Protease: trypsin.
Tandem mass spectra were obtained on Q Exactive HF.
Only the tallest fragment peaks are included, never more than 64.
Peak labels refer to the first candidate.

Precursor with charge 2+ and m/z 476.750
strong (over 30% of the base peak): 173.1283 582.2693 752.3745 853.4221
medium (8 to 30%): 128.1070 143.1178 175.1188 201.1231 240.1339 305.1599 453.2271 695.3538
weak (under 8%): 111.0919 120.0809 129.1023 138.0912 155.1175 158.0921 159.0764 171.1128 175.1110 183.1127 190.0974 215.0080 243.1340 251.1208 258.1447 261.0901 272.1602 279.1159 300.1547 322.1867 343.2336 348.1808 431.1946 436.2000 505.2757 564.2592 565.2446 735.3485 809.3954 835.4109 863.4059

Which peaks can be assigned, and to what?
120.0809 is immonium F, 143.1178 is int(GI-28), 158.0921 is y1-17, 159.0764 is int(TG), 171.1128 is int(GI), 173.1283 is a2, 175.1188 is y1, 183.1127 is b2-18, 201.1231 is b2, 240.1339 is b3-18, 243.1340 is int(IE), 251.1208 is int(MF-28), 258.1447 is b3, 261.0901 is int(EM), 272.1602 is int(TGI), 279.1159 is int(MF), 300.1547 is int(GIE), 305.1599 is y2-17, 322.1867 is y2, 348.1808 is y5^2, 431.1946 is int(GIEM), 436.2000 is y3-17, 453.2271 is y3, 564.2592 is y4-18, 565.2446 is y4-17, 582.2693 is y4, 695.3538 is y5, 735.3485 is y6-17, 752.3745 is y6, 835.4109 is y7-18, 853.4221 is y7

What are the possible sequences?
VTGIEMFR [very strong, 99%]

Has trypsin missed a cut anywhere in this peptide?
Missed sites: 0.

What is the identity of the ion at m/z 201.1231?
You are looking at b2 at m/z 201.1231, which corresponds to the first 2 residues (VT), charge 1+.

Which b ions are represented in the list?
b2 and b3.

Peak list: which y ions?
y1, y2, y3, y4, y5, y6 and y7.